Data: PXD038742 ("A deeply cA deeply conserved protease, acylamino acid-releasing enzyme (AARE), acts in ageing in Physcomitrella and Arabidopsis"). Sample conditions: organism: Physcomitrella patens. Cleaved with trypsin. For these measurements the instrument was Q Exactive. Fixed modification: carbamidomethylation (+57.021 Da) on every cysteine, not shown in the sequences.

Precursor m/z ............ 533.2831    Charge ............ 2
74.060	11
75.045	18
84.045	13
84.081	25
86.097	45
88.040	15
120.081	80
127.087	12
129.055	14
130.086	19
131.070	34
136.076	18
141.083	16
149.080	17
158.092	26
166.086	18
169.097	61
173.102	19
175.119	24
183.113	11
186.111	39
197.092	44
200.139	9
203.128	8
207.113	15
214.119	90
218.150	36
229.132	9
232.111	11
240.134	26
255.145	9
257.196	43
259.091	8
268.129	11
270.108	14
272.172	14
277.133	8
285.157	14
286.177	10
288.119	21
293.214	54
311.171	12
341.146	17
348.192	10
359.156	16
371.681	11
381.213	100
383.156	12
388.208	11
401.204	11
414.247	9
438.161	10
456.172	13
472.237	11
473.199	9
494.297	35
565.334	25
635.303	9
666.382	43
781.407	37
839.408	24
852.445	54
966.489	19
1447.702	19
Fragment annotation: 218.150 = y2+, 381.213 = y3+, 494.297 = y4+, 565.334 = y5+, 666.382 = y6+, 781.407 = y7+, 852.445 = y8+, 966.489 = y9+, 214.119 = b2+, 285.157 = b3+, 130.086 = y1-NH3+, 200.139 = y2-H2O+, 197.092 = b2-NH3+, 268.129 = b3-NH3+, 383.156 = b4-NH3+, 270.108 = int(ADT-H2O), 286.177 = int(TAI), 288.119 = int(ADT), 348.192 = int(AIY), 359.156 = int(ADTA), 401.204 = int(DTAI), 74.060 = immonium T, 84.081 = immonium K-NH3, 86.097 = immonium L/I, 88.040 = immonium D, 136.076 = immonium Y
Putative peptide: VNADTAIYAK (near certain, 99%)
Modifications: none; Molecular formula: C47H76N12O16; Calculated mass: 1064.5502 Da; Cleavages seen: 8 of 9; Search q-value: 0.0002; Residues the ladder does not order: A9-K10